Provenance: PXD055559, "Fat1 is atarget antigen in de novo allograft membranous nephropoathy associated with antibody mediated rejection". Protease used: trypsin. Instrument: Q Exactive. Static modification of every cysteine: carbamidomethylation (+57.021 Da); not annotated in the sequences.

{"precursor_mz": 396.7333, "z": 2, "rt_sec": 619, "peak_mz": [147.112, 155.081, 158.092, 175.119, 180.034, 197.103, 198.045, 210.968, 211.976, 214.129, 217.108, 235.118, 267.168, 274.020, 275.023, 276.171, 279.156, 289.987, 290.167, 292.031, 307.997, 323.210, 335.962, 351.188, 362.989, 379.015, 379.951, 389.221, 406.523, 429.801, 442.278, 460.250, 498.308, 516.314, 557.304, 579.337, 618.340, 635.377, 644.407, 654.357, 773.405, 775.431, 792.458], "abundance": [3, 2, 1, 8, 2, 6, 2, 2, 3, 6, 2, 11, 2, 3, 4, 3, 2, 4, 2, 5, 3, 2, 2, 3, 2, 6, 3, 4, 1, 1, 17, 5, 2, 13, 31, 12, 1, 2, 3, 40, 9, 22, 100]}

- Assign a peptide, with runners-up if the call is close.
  {"GRHPLGR": "highly likely, 85%"}

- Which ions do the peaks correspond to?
  158.092,y1-NH3
175.119,y1
197.103,b2-NH3
214.129,b2
290.167,y5++
351.188,b3
442.278,y4
579.337,y5
618.340,b6
792.458,precursor